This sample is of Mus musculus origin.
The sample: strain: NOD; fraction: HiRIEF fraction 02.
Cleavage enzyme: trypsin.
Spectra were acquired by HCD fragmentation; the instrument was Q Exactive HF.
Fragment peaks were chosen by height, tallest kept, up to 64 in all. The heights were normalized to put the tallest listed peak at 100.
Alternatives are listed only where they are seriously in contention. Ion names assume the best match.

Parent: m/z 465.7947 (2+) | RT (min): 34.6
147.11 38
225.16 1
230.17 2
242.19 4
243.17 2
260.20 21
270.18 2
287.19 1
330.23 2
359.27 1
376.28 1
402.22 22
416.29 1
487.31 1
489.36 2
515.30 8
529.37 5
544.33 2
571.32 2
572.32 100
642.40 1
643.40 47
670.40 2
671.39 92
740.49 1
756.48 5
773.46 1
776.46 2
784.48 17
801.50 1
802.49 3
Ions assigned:
y1 +K[+229.1629] 376.28
y2 +L 489.36
whole tag 230.17
Top hit: GDLGVLK[+229.1629]
Conf.: unlikely
Precursor neutral mass: 929.575 Da